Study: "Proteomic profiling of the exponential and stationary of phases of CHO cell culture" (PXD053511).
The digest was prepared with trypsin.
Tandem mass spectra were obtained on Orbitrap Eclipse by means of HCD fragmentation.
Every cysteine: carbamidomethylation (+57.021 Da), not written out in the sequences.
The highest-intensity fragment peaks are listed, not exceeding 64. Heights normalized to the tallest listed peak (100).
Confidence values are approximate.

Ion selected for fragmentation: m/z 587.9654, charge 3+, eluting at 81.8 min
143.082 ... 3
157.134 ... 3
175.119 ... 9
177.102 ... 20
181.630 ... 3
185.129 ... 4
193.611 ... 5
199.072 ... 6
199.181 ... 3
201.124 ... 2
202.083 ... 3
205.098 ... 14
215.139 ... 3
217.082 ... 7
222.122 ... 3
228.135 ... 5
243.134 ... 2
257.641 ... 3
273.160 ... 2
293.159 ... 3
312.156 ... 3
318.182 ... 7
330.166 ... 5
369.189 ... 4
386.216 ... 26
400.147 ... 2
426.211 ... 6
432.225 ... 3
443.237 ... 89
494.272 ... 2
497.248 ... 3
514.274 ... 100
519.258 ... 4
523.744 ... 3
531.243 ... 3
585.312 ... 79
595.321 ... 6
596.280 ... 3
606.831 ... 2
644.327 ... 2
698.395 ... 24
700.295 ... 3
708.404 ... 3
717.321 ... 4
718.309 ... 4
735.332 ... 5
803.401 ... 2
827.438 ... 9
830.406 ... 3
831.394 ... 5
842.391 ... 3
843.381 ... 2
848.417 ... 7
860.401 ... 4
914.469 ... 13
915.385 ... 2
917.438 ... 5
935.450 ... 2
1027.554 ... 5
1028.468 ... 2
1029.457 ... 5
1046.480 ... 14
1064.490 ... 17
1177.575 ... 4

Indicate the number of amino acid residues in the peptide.
The peptide has 17 residues.

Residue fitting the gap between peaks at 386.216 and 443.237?
The separation is 57.021, consistent with glycine (G) at residue mass 57.021.

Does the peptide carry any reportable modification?
No.

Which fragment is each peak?
| m/z | ion |
|---|---|
| 175.119 | y1 |
| 386.216 | y3 |
| 193.611 | y3^2 |
| 443.237 | y4 |
| 222.122 | y4^2 |
| 514.274 | y5 |
| 257.641 | y5^2 |
| 585.312 | y6 |
| 293.159 | y6^2 |
| 698.395 | y7 |
| 827.438 | y8 |
| 914.469 | y9 |
| 1027.554 | y10 |
| 205.098 | b2 |
| 318.182 | b3 |
| 432.225 | b4 |
| 519.258 | b5 |
| 735.332 | b7 |
| 848.417 | b8 |
| 935.450 | b9 |
| 1064.490 | b10 |
| 1177.575 | b11 |
| 369.189 | y3-NH3 |
| 426.211 | y4-NH3 |
| 497.248 | y5-NH3 |
| 717.321 | b7-H2O |
| 718.309 | b7-NH3 |
| 830.406 | b8-H2O |
| 831.394 | b8-NH3 |
| 917.438 | b9-H2O |
| 1046.480 | b10-H2O |
| 177.102 | a2 |
| 143.082 | internal AA |
| 157.134 | internal LA-CO |
| 185.129 | internal LA |
| 199.072 | internal SE-H2O |
| 201.124 | internal LS |
| 202.083 | internal NS |
| 215.139 | internal EL-CO |
| 217.082 | internal SE |
| 228.135 | internal LN |
| 243.134 | internal EL |
| 312.156 | internal SEL-H2O |
| 330.166 | internal SEL |

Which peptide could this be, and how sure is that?
GFLNSSELSELAAGPNR
Confidence in the match: 0.99

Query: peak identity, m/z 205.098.
m/z 205.098 is due to b2, that is, the first 2 residues (GF), charge 1+.

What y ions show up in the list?
y1, y3, y4, y5, y6, y7, y8, y9 and y10.

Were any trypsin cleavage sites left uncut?
No missed cleavages.

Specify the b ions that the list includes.
b2, b3, b4, b5, b7, b8, b9, b10 and b11.